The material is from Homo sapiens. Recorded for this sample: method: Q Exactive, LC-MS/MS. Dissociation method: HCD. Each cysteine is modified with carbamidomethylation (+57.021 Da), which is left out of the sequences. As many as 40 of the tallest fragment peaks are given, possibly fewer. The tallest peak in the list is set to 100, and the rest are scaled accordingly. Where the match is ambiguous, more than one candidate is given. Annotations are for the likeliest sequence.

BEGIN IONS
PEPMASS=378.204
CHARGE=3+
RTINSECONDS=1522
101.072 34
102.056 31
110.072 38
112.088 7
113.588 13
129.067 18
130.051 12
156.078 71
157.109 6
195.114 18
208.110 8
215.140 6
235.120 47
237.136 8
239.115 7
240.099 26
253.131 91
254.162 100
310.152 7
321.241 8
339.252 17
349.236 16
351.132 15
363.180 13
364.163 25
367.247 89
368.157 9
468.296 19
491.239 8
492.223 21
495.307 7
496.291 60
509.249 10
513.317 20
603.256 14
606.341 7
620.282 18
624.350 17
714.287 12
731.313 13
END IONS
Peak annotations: y1 (156.078), y2 (253.131), y4 (509.249), b2 (254.162), b3 (367.247), b4 (496.291), b5 (624.350), y2-H2O (235.120), y3-H2O (363.180), y3-NH3 (364.163), y4-H2O (491.239), y4-NH3 (492.223), y5-NH3 (620.282), b2-NH3 (237.136), b3-H2O (349.236), b5-H2O (606.341), a3 (339.252), a4 (468.296), imm Q (101.072), imm E (102.056), imm H (110.072), imm R-NH3 (112.088)
Suggested sequence: RPLEQQQPH (confidence 0.99)
Modifications: none; Formula: C48H77N17O15; Monoisotopic mass: 1131.5785 Da; From protein: LIM and SH3 domain protein 1 (LASP1, Q14847); Residues: 154-162; Organism: Homo sapiens; Measured neutral mass: 1131.590 Da; Stretches of unproven order: R1-P2